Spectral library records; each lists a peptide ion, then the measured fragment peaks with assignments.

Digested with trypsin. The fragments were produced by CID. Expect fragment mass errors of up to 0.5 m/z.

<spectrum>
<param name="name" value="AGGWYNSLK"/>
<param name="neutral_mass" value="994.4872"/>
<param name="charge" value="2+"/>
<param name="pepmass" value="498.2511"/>
<mass>147.09 159.04 186.04 191.03 213.01 218.93 244.02 245.06 260.17 274.08 288.67 326.18 334.02 344.06 345.14 347.10 367.26 372.01 373.05 377.14 389.54 405.82 420.86 425.12 429.74 434.34 435.08 435.86 439.11 444.53 445.16 448.41 452.53 454.10 457.40 459.47 461.08 462.39 463.22 464.27 466.69 467.59 473.99 475.93 476.67 477.85 479.93 480.83 481.82 484.16 486.11 487.20 488.34 489.29 490.23 491.65 492.81 507.01 524.19 535.11 536.06 558.37 561.10 571.32 575.95 579.79 585.11 588.30 614.89 617.89 624.13 625.13 626.20 629.85 632.12 641.83 642.68 649.09 660.17 665.17 666.00 684.12 702.12 719.07 722.13 762.07 780.10 810.21 811.18 812.19 815.17 832.05 833.10 849.07 851.12 867.10 868.17 869.29 924.19 925.14</mass>
<int>3 5 6 12 7 14 11 5 4 7 3 4 5 32 10 15 3 43 10 5 3 14 5 4 4 58 8 3 3 3 4 4 4 5 3 7 30 27 19 3 6 5 5 6 5 5 11 19 6 4 7 7 7 47 56 17 3 5 3 9 20 4 3 5 5 4 7 5 3 3 100 41 10 13 7 38 7 3 3 7 4 3 3 4 9 3 54 11 8 5 3 3 5 4 7 24 13 5 11 6</int>
<ann>"" "" "" "" "" "" "" "" "y2" "" "" "" "" "" "" "y3" "" "b4" "b4 isotope" "" "" "y6++" "" "" "" "y7++" "" "" "" "" "" "" "" "" "" "" "y4" "" "" "" "" "" "" "" "" "" "" "" "" "" "" "" "" "p-H2O++" "" "" "" "" "" "b5" "" "" "" "" "" "" "" "" "" "" "y5" "y5 isotope" "" "" "b6-NH3" "" "" "b6" "" "" "" "" "" "b7-NH3" "" "" "" "y6" "" "" "" "" "" "" "" "" "" "" "y8" "y8 isotope"</ann>
</spectrum>
Certainty: 99%